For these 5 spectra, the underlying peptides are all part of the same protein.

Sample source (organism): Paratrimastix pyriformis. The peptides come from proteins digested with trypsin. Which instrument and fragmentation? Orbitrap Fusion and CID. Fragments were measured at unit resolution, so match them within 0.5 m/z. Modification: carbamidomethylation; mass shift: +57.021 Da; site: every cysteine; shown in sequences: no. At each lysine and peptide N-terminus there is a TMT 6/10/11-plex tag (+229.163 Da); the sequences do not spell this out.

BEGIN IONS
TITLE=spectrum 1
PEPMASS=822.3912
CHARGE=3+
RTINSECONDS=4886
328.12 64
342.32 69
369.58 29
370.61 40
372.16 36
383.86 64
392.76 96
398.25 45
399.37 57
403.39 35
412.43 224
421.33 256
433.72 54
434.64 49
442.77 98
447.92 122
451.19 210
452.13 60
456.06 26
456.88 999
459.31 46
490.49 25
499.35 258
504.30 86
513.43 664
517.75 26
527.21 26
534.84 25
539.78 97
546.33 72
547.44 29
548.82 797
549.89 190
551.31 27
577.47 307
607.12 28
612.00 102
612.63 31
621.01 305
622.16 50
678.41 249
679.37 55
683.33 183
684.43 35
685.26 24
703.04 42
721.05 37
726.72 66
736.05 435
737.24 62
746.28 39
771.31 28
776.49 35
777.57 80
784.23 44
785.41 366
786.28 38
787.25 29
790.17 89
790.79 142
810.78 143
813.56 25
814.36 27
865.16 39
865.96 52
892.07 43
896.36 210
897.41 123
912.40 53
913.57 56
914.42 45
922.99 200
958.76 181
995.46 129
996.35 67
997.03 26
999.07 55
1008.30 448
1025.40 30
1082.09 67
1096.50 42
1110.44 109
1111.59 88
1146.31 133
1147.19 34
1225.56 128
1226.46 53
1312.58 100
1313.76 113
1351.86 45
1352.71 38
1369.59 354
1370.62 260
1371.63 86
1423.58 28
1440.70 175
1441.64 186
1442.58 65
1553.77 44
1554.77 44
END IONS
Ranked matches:
#1 AASSHTGALAGSDDVCDAVFER | confident, 99%
Interpreted peaks: 372.16 [b2], 392.76 [b6(2+)], 421.33 [b7(2+)], 451.19 [y3], 452.13 [y3 iso1], 456.88 [b8(2+)], 459.31 [b3], 513.43 [b9(2+)], 546.33 [b4], 547.44 [b4 iso1], 548.82 [b10(2+)], 577.47 [b11(2+)], 612.00 [b12-18(2+)], 621.01 [b12(2+)], 678.41 [b13(2+)], 683.33 [b5], 684.43 [b5 iso1], 721.05 [y13(2+)], 736.05 [b14(2+)], 785.41 [b15(2+)], 892.07 [y17(2+)], 896.36 [y7], 897.41 [y7 iso1], 912.40 [b8], 922.99 [b17(2+)], 958.76 [b18(2+)], 995.46 [y8], 996.35 [y8 iso1], 1008.30 [b19(2+)], 1025.40 [b9], 1096.50 [b10], 1110.44 [y9], 1111.59 [y9 iso1], 1146.31 [b21(2+)], 1225.56 [y10], 1226.46 [y10 iso1], 1312.58 [y11], 1369.59 [y12], 1370.62 [y12 iso1], 1440.70 [y13], 1441.64 [y13 iso1], 1553.77 [y14], 1554.77 [y14 iso1]

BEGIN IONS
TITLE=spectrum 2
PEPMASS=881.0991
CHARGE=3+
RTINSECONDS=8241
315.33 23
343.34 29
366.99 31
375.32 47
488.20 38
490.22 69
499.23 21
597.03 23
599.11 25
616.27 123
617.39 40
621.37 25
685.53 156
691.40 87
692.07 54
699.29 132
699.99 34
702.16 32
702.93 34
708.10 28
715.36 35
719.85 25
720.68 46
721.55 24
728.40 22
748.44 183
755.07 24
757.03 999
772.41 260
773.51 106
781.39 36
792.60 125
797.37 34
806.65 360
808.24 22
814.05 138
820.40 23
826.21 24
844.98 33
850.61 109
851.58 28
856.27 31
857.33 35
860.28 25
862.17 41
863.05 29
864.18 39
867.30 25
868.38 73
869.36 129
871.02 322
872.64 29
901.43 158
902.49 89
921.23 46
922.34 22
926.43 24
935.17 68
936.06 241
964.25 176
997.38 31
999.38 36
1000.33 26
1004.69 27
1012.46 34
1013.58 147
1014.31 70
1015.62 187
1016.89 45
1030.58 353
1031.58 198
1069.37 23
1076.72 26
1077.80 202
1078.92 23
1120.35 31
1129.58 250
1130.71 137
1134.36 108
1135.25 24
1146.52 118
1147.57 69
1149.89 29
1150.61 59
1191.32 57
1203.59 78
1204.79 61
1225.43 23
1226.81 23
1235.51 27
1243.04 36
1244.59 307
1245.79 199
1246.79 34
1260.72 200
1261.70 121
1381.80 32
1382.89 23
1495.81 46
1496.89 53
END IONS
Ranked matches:
#1 LFMCSFMGGHDVEEGVQILSR | confident, 99%
Interpreted peaks: 343.34 [b1], 375.32 [y3], 488.20 [y4], 490.22 [b2], 616.27 [y5], 617.39 [y5 iso1], 621.37 [b3], 691.40 [y12(2+)], 699.29 [b10(2+)], 715.36 [y6], 719.85 [y13(2+)], 748.44 [y14(2+)], 757.03 [b11(2+)], 772.41 [y7], 773.51 [y7 iso1], 781.39 [b4], 806.65 [b12(2+)], 814.05 [y15(2+)], 868.38 [b5], 871.02 [b13(2+)], 901.43 [y8], 902.49 [y8 iso1], 964.25 [b15(2+)], 1012.46 [y9-18], 1013.58 [b16(2+) or y9-17], 1015.62 [b6], 1030.58 [y9], 1031.58 [y9 iso1], 1077.80 [b17(2+)], 1129.58 [y10], 1130.71 [y10 iso1], 1134.36 [b18(2+)], 1146.52 [b7], 1147.57 [b7 iso1], 1203.59 [b8], 1244.59 [y11], 1245.79 [y11 iso1], 1260.72 [b9], 1261.70 [b9 iso1], 1381.80 [y12], 1382.89 [y12 iso1], 1495.81 [y14], 1496.89 [y14 iso1]

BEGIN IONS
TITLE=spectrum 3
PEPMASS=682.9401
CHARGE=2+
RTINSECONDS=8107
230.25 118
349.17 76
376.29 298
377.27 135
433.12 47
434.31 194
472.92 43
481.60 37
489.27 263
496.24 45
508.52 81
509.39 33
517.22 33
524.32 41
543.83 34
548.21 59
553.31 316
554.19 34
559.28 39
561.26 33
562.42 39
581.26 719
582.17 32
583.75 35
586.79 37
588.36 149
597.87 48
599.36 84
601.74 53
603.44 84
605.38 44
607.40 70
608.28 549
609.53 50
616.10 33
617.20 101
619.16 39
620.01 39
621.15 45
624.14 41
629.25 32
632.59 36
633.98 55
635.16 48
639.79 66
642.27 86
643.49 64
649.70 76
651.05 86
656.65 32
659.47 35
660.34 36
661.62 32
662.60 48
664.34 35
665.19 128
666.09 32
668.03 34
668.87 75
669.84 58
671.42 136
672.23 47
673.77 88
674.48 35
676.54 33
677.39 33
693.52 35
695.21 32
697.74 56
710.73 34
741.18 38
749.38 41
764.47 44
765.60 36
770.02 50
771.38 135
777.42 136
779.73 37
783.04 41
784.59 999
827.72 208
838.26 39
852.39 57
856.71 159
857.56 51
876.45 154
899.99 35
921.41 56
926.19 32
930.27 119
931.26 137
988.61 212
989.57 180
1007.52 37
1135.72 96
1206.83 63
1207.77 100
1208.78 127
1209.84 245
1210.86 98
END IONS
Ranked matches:
#1 FGFPVVLK | confident, 99%
Interpreted peaks: 349.17 [a1], 376.29 [y1], 434.31 [b2], 489.27 [y2], 553.31 [a3], 581.26 [b3], 582.17 [b3 iso1], 588.36 [y3], 660.34 [b4-18], 673.77 [prec-18(2+)], 749.38 [a5], 777.42 [b5], 784.59 [y5], 876.45 [b6], 988.61 [y7]

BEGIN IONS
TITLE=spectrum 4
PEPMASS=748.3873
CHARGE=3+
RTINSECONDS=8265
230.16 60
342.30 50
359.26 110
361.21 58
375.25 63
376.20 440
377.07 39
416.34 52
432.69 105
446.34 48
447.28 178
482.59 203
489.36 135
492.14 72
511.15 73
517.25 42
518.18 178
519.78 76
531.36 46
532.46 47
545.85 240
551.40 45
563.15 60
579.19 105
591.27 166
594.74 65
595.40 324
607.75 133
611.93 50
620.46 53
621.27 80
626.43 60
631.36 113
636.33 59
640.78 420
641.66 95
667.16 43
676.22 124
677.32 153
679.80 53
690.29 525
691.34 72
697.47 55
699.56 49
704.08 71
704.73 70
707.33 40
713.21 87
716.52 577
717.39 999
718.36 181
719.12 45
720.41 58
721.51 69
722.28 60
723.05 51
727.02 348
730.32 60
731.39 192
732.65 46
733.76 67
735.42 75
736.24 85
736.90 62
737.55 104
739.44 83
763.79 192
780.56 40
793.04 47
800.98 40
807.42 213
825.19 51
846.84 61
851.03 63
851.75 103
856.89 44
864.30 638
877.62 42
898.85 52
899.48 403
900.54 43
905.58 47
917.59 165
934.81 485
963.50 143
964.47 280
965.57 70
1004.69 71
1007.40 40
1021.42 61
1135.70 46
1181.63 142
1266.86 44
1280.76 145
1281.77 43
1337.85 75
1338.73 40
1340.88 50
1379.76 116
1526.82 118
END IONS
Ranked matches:
#1 CGADAFLGCVVM(ox)PMIK | confident, 99%
Interpreted peaks: 359.26 [y4(2+) or y1-17], 376.20 [y1], 377.07 [y1 iso1], 432.69 [y5(2+)], 447.28 [b2], 482.59 [b7(2+) or y6(2+)], 489.36 [y2], 511.15 [b8(2+)], 518.18 [b3], 591.27 [b9(2+)], 611.93 [y8(2+)], 620.46 [y3], 640.78 [b10(2+) or y9(2+)], 676.22 [a5], 690.29 [b11(2+)], 717.39 [y4], 718.36 [y4 iso1], 763.79 [b12(2+)], 864.30 [y5], 898.85 [y14(2+)], 934.81 [b15(2+)], 963.50 [y6], 964.47 [b7], 965.57 [b7 iso1], 1021.42 [b8], 1379.76 [b11]

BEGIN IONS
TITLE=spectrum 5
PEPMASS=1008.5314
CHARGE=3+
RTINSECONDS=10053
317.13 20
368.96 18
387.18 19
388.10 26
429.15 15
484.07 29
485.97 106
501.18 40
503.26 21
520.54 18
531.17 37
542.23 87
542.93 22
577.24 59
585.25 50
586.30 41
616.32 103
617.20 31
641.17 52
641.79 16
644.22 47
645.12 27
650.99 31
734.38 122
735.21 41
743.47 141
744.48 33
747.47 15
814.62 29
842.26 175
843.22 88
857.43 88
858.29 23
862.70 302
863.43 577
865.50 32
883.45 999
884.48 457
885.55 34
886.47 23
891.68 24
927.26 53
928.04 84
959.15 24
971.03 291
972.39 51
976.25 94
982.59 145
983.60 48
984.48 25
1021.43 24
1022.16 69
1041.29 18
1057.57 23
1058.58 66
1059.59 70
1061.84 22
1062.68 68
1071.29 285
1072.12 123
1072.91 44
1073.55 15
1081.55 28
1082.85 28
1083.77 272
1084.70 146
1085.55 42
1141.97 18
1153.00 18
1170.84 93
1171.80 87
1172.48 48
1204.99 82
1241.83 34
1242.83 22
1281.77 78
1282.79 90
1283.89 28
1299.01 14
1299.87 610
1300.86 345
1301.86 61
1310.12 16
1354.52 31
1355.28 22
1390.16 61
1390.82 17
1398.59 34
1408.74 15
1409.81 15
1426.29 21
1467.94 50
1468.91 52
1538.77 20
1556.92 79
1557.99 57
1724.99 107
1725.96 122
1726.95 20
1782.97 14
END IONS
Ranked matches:
#1 ATELVNLLSEPCPECVVPGLDLAAAR | confident, 99%
Interpreted peaks: 317.13 [y3], 485.97 [b7(2+)], 531.17 [b3], 616.32 [y6], 617.20 [y6 iso1], 734.38 [y14(2+)], 743.47 [b5], 744.48 [b5 iso1], 814.62 [y15(2+)], 857.43 [b6], 858.29 [b6 iso1], 862.70 [y16(2+)], 865.50 [y9-18], 883.45 [y9], 884.48 [y9 iso1], 971.03 [y18(2+)], 982.59 [y10], 983.60 [y10 iso1], 1071.29 [b17(2+)], 1081.55 [y11], 1083.77 [b8], 1084.70 [b8 iso1], 1170.84 [b9], 1171.80 [b9 iso1], 1204.99 [b20(2+)], 1241.83 [y12], 1242.83 [y12 iso1], 1281.77 [b10-18], 1282.79 [b10-17], 1283.89 [b10-17 iso1], 1299.87 [b10], 1300.86 [b10 iso1], 1467.94 [y14], 1468.91 [y14 iso1], 1556.92 [b12], 1557.99 [b12 iso1], 1724.99 [y16], 1725.96 [y16 iso1], 1782.97 [b14]

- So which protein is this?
  Acetyl-CoA synthetase (PAPYR_1269, A0ABQ8UX06).

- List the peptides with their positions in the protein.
  AASSHTGALAGSDDVCDAVFER (382-403), LFMCSFMGGHDVEEGVQILSR (541-561), ATELVNLLSEPCPECVVPGLDLAAAR (583-608), FGFPVVLK (661-668), CGADAFLGCVVMPMIK (708-723).

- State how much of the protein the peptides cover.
  93 of its 862 residues (11%).